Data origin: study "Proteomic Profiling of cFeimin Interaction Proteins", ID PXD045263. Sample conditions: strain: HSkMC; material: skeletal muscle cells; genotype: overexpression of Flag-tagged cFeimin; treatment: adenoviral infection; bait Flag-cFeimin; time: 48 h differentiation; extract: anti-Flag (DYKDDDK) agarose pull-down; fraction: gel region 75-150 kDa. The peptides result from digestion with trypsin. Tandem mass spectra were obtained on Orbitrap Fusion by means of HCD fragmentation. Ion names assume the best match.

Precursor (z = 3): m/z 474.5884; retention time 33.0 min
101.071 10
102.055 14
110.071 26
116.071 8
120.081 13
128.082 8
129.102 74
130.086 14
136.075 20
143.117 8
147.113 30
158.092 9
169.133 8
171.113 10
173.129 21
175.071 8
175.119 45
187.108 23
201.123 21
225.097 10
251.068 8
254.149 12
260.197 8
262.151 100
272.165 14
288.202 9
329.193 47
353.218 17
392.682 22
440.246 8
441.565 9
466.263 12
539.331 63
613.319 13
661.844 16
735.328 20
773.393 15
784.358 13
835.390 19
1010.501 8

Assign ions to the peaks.
y1	175.119
y3	329.193
y5	539.331
y9	1010.501
y11++	613.319
y12++	661.844
y12+++	441.565
y1-NH3	158.092
a2	169.133
imm(Q)	101.071

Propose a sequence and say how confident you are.
VPSKNQNDPLPGR [99%]